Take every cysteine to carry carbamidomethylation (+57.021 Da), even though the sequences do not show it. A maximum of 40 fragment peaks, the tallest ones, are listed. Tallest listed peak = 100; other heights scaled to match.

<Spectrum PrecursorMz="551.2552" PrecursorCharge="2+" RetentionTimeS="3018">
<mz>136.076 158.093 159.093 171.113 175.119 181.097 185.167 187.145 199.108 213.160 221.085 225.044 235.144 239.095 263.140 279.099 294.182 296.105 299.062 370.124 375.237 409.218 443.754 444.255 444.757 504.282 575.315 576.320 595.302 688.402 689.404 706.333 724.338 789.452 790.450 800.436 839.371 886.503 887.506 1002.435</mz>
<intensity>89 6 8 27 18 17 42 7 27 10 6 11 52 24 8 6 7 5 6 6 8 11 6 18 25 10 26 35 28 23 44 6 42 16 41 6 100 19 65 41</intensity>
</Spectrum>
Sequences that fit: {"VYDEWSFR": 0.99}
Modified residues: none | Chemical formula: C52H68N12O15 | Precursor error: +2.8 ppm | Explained intensity: 44% | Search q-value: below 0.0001 | Protein: Ubiquinone/menaquinone biosynthesis C-methyltransferase UbiE (ubiE, Q576Q0) | Residues: 200-207 | Neutral mass: 1100.496 Da
Ions assigned: 136.076 (Y immonium), 158.093 (y(1)-NH3), 159.093 (W immonium), 175.119 (y(1)), 235.144 (a(2)), 263.140 (b(2)), 279.099 (YD internal), 409.218 (y(3)), 595.302 (y(4)), 706.333 (y(5)-H2O), 724.338 (y(5)), 839.371 (y(6)), 1002.435 (y(7))
Probably co-isolated: IVPTIAELSR/2 at m/z 549.83, with 213.160 (b(2)), 375.237 (y(3)), 504.282 (y(4)), 575.315 (y(5)), 688.402 (y(6)), 789.452 (y(7)), 886.503 (y(8))

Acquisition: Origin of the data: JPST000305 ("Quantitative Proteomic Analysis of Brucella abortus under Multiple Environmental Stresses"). Source organism: Brucella abortus. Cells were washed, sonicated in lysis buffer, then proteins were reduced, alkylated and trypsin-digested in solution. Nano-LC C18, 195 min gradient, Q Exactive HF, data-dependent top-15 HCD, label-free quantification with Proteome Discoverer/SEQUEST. Sample conditions: strain: 104-M; material: cells. The sample was digested using trypsin.